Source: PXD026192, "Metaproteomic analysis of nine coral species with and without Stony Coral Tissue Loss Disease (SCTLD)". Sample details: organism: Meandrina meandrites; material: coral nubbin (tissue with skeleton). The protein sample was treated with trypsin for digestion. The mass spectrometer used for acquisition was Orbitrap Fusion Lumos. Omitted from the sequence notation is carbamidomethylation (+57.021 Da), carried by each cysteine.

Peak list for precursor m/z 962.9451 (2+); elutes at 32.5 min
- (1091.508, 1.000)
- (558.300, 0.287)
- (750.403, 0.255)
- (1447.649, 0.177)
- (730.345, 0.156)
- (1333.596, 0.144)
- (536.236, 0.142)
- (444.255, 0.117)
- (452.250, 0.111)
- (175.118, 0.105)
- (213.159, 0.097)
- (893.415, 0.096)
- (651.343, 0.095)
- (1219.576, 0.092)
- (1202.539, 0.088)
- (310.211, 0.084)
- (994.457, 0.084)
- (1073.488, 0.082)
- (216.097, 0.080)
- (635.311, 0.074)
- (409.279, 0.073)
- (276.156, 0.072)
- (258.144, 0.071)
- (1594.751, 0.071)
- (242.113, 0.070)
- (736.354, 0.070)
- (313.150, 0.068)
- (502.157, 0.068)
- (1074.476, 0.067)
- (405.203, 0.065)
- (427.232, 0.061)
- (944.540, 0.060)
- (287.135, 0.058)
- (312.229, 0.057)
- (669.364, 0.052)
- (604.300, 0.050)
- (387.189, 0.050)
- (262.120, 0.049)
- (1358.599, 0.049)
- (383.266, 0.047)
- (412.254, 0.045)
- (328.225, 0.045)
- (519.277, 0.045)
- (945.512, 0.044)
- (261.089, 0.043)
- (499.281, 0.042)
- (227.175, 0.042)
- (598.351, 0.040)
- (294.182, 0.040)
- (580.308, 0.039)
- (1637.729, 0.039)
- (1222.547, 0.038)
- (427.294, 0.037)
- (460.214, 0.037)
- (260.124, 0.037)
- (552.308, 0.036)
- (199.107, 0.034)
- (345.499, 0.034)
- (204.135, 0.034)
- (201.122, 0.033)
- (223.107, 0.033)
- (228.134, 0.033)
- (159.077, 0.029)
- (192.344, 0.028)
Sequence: TGTAFNNQPTYGDNPTAR (very high)
Theoretical neutral mass: 1923.8711 Da | Intensity explained: 52% | Backbone bonds with an ion: 12 of 17 | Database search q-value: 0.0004 | Residues whose order the peaks leave open: T1-G2, A4-F5, G12-D13, P15-A17
Marked peaks: 175.118 -> y1, 444.255 -> y4, 558.300 -> y5, 730.345 -> y7, 893.415 -> y8, 994.457 -> y9, 1091.508 -> y10, 1219.576 -> y11, 1333.596 -> y12, 1447.649 -> y13, 159.077 -> b2, 260.124 -> b3, 427.232 -> y4-NH3, 1073.488 -> y10-H2O, 1074.476 -> y10-NH3, 1202.539 -> y11-NH3, 242.113 -> b3-H2O, 313.150 -> b4-H2O, 460.214 -> b5-H2O, 199.107 -> internal PT, 262.120 -> internal FN